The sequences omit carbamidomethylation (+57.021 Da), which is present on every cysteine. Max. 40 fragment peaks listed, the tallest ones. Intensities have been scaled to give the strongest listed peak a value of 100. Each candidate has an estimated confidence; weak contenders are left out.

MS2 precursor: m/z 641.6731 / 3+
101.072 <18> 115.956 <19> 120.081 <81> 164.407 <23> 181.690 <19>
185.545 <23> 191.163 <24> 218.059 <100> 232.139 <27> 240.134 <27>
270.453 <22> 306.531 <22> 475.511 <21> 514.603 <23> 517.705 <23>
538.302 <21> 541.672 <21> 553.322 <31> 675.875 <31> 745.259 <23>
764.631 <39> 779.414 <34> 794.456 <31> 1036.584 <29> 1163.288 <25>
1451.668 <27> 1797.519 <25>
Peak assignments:
y2 +GR 232.139
y5 +HLA 553.322
y7 +IQ 794.456
y12++ 675.875
b2 +GC 218.059
immonium Q 101.072
Potential peptides:
* GCILESLDQIIQHLAGR (0.90)
Mods: only the fixed ones
Calculated monoisotopic mass: 1922.0044 Da
Precursor error: -3.6 ppm
Matched intensity: 29%
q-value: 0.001
Source protein: Regulator of telomere elongation helicase 1 (Rtel1, Q0VGM9)
Location: 363-379
Protein's organism: Mus musculus
Observed mass: 1921.997 Da
Residues whose order the peaks leave open: G1-C2, I3-E5, S6-I10, I11-Q12, H13-A15, G16-R17

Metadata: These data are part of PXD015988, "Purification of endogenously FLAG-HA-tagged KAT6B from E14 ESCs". Organism of origin: Mus musculus. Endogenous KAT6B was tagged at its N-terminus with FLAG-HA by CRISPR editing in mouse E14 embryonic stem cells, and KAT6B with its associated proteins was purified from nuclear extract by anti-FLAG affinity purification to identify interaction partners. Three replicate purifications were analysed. Sample conditions: strain: E14 embryonic stem cells; material: nuclear extract; genotype: endogenous N-terminal FLAG-HA-tagged Kat6b; treatment: FLAG affinity purification, bait KAT6B; extract: anti-FLAG pull-down eluate, in-gel trypsin digest. The peptides result from digestion with trypsin. Fragmentation: HCD; instrument: Orbitrap Fusion Lumos.